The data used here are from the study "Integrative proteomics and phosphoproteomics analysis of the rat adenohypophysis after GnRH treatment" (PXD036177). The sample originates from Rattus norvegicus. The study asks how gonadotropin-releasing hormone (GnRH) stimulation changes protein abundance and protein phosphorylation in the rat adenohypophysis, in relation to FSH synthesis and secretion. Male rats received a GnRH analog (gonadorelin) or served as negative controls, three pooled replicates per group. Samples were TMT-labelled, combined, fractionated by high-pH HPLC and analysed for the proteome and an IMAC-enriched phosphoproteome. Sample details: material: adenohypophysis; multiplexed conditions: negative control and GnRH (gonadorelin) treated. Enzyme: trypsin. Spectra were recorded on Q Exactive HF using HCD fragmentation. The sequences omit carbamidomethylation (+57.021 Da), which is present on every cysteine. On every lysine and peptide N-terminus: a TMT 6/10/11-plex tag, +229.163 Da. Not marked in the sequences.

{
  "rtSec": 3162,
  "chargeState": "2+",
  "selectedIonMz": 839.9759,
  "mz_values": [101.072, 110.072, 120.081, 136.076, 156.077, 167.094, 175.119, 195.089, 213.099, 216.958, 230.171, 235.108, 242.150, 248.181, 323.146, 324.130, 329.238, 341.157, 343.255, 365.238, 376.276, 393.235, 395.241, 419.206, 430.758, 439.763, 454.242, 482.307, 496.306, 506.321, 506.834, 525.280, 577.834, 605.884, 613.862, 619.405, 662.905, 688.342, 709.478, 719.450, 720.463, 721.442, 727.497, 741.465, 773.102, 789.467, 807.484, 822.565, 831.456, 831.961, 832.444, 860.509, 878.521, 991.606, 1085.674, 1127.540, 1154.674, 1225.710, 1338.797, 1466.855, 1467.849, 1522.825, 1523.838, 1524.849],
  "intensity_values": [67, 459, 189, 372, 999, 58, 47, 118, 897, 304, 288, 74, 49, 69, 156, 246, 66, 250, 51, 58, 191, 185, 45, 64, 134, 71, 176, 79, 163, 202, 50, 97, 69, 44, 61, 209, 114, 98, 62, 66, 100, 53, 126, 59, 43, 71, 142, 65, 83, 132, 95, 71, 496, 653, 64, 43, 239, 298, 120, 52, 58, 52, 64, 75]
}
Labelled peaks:
156.08	y1
213.10	y2
341.16	y3
454.24	y4
525.28	y5
688.34	y6
393.24	b1
506.32	b2
619.41	b3
807.48	b5
878.52	b6
991.61	b7
1154.67	b8
1225.71	b9
1338.80	b10
1466.86	b11
195.09	y2-18
323.15	y3-18
324.13	y3-17
789.47	b5-18
860.51	b6-18
365.24	a1
831.46	precursor-17^2
235.11	int YA
242.15	int LQ
101.07	imm Q
110.07	imm H
136.08	imm Y
230.17	cleaved tag
831.96	precursor-17^2 iso1
1467.85	b11 iso1
Best candidate: YLLTSAIYALQGH
Reliability: 0.99
Modifications: only the fixed ones
Share of listed intensity explained: 72%
Bonds covered: 11 of 12
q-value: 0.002
Observed mass: 1677.937 Da
Peptide ends: one end was not made by the enzyme
Order not shown by the fragments: T4-S5